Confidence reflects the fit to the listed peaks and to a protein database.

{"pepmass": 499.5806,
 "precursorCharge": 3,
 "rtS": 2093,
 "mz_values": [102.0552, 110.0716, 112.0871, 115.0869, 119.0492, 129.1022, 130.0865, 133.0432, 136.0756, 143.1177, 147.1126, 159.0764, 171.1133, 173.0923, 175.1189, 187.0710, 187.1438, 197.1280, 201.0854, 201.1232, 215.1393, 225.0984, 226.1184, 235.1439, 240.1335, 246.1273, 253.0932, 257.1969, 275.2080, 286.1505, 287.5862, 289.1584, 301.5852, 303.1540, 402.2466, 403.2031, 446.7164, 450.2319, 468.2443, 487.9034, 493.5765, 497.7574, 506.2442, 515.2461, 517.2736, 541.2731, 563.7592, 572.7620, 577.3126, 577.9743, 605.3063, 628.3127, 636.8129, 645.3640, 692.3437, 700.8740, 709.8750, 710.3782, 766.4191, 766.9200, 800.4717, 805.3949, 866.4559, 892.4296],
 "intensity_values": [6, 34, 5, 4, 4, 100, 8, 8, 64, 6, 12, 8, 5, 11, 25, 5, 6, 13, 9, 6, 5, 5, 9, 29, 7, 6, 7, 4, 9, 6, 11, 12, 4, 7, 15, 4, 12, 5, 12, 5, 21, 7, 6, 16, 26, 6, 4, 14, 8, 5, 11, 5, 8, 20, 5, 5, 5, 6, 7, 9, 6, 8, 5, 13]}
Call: (pyro)-QLKDHSC(cam)KDNIR
Match confidence: 99%
Modifications: cyclisation to pyroglutamate on the N-terminus and carbamidomethylation on C7 | Theoretical neutral mass: 1495.7202 Da | Error: -0.1 ppm | Share of listed intensity explained: 41% | Protein's organism: Homo sapiens | Stretches of unproven order: Q1-L2, N10-I11
Interpreted peaks:
* 110.0716 = H immonium
* 517.2736 = y_4
* 175.1189 = y_1
* 493.5765 = p-H2O(3+)
* 645.3640 = y_5
* 515.2461 = y_8(2+)
* 402.2466 = y_3
* 572.7620 = y_9(2+)
* 197.1280 = a_2
* 892.4296 = y_7
* 446.7164 = y_7(2+)
* 468.2443 = b_4
* 605.3063 = b_5
* 133.0432 = C(cam) immonium
* 805.3949 = y_6
* 636.8129 = y_10(2+)
* 577.3126 = a_5
* 303.1540 = b_5(2+)
* 506.2442 = y_8-H2O(2+)
* 112.0871 = R-NH3 immonium
* 692.3437 = b_6
* 450.2319 = b_4-H2O
* 563.7592 = y_9-H2O(2+)
* 403.2031 = y_6(2+)

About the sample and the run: The sample derives from Homo sapiens. Conditions of this sample: material: ejaculated spermatozoa. The sample was digested using trypsin. Fragmentation mode: HCD.